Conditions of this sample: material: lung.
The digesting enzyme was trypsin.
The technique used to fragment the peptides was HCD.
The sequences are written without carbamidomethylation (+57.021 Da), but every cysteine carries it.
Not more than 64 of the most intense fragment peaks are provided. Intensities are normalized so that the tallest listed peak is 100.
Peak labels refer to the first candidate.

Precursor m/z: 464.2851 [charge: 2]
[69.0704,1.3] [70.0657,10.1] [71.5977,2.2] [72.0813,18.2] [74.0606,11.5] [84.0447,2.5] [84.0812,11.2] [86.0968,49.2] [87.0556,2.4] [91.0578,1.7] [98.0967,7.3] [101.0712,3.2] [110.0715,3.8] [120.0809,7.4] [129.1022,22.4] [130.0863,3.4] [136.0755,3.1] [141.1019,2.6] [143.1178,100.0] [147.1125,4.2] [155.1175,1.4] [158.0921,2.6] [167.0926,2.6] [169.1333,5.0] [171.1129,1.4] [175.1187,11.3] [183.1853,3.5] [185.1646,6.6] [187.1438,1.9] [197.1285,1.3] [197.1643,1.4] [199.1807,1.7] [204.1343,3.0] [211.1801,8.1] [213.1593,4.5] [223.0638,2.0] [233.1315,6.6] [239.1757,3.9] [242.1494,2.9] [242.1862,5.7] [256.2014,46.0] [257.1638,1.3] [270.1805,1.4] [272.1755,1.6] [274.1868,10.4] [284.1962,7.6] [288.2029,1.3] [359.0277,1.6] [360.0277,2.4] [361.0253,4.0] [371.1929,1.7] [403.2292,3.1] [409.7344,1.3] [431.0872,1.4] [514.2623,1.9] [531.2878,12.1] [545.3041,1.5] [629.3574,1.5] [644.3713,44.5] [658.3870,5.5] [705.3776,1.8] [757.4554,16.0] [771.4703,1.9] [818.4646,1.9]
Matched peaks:
* 143.12 = internal VA-CO
* 86.10 = Imm-L/I
* 256.20 = a3
* 644.37 = y6
* 72.08 = Imm-V
* 531.29 = y5
* 175.12 = y1
* 274.19 = y2
* 284.20 = b3
* 185.16 = a2
* 213.16 = b2
* 403.23 = y3
* 242.15 = internal ALG
* 158.09 = y1-NH3
* 84.04 = Imm-E-H2O
* 514.26 = y5-NH3
* 371.19 = internal LGAE
* 171.11 = internal VA
* 257.16 = y2-NH3
Sequence: LVALGAEVR
Confidence in the match: 99%
Alternative assignments: none
Formula: C41H74N12O12; Calculated monoisotopic mass: 926.5549 Da; Mass error: +0.8 ppm; Matched intensity: 63%; Cleavages seen: 6 of 8; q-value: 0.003; Order not fixed by the main ion series: L1-V2, G5-A6